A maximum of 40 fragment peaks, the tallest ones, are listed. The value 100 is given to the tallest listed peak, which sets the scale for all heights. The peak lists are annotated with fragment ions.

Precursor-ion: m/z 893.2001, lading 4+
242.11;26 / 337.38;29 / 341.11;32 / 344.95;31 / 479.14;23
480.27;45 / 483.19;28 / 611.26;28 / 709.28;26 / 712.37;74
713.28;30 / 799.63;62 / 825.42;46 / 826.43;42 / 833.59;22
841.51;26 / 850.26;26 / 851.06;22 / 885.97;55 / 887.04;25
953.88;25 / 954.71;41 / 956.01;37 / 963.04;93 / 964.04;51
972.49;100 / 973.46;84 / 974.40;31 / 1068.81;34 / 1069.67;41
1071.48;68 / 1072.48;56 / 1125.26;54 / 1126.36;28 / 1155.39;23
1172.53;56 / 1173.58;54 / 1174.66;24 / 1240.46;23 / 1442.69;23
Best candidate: none found

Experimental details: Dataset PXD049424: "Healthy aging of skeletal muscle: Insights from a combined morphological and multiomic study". Sample from Homo sapiens. Cryosections lysed in SDS buffer with sonication, reduced (TCEP), alkylated (IAA), S-Trap trypsin digestion; nano-LC C18 120 min gradient, DIA acquisition on Orbitrap with iRT standards; MaxQuant library-based LFQ. Recorded for this sample: material: skeletal muscle biopsy; clinical group: healthy (no neuromuscular disorder); extract: whole tissue protein lysate, tryptic digest. The proteins were cleaved with trypsin. For these measurements the instrument was Orbitrap Fusion Lumos and fragmentation was done by HCD. Fragment tolerance: 0.5 m/z.